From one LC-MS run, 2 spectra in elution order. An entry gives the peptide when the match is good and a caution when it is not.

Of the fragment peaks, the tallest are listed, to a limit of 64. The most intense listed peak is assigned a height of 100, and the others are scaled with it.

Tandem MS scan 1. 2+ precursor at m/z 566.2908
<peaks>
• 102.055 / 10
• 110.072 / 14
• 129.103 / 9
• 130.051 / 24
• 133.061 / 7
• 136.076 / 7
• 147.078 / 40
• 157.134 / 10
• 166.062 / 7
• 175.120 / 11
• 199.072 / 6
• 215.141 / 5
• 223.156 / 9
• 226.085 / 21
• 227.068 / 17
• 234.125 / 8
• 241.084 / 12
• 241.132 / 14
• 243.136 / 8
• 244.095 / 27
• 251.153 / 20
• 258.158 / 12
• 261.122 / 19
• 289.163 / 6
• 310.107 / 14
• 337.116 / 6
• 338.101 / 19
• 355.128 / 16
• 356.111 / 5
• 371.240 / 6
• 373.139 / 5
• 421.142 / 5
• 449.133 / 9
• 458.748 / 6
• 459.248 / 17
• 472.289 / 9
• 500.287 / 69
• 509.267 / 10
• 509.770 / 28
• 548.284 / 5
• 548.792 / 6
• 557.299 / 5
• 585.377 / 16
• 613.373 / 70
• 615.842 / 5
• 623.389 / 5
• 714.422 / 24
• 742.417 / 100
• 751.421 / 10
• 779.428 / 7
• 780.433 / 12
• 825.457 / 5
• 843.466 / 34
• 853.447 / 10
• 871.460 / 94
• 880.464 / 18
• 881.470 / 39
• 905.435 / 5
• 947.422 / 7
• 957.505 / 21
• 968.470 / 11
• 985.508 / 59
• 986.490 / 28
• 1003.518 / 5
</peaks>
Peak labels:
147.078: y1 +Q
261.122: y2 +N
258.158: b2 +TR
371.240: b3 +L
500.287: b4 +E
613.373: b5 +L
742.417: b6 +E
871.460: b7 +E
985.508: b8 +N
130.051: y1-NH3
244.095: y2-NH3
373.139: y3-NH3
241.132: b2-NH3
853.447: b7-H2O
968.470: b8-NH3
472.289: a4
585.377: a5
714.422: a6
843.466: a7
957.505: a8
215.141: int. LE-CO
243.136: int. LE
102.055: imm. E
Candidate sequences:
* TRLELEENQ (99%)

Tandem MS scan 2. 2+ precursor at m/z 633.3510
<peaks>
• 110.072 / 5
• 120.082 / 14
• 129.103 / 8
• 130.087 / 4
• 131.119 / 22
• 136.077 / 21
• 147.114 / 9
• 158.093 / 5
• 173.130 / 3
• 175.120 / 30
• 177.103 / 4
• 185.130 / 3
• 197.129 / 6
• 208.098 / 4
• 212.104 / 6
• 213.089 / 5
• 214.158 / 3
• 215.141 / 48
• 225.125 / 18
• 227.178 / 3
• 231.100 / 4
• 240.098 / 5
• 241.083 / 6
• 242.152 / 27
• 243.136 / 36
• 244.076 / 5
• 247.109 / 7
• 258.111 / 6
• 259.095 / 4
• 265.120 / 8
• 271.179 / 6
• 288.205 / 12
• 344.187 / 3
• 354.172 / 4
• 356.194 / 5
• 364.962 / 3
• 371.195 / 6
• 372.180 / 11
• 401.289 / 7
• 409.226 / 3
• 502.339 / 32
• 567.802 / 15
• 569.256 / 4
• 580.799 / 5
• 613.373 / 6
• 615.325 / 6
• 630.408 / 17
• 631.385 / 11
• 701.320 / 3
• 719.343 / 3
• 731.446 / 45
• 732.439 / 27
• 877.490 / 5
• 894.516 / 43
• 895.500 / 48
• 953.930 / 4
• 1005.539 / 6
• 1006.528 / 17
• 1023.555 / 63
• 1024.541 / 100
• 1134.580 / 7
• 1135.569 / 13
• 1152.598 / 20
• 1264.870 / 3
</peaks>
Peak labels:
175.120: y1 +R
288.205: y2 +L
401.289: y3 +I
502.339: y4 +T
731.446: y6 +TQ
894.516: y7 +Y
1023.555: y8 +E
1152.598: y9 +Q(deam)
243.136: b2 +LQ(deam)
372.180: b3 +E
158.093: y1-NH3
271.179: y2-NH3
613.373: y5-NH3
877.490: y7-NH3
1005.539: y8-H2O
1006.528: y8-NH3
1134.580: y9-H2O
1135.569: y9-NH3
567.802: y9-H2O²⁺
225.125: b2-H2O
354.172: b3-H2O
215.141: a2
344.187: a3
227.178: int. IL
231.100: int. Q(deam)E-CO
241.083: int. Q(deam)E-H2O
247.109: int. YT-H2O
259.095: int. Q(deam)E
265.120: int. YT
136.077: imm. Y
Candidate sequences:
* LQ(deam)EYTQTILR (45%)
* LQEYTQTILR as its M+1 isotope (30%)
* LQEYTQ(deam)TILR (10%)
* other (15%)

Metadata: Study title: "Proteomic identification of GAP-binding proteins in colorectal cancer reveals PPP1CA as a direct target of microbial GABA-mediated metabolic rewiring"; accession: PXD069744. Species: Homo sapiens. Sample conditions: strain: RKO; material: cell lysate; health: colorectal cancer; treatment: vehicle (DMSO). The enzyme used for digestion was trypsin. The fragmentation method was HCD, and the measurements were made on Orbitrap Fusion Lumos.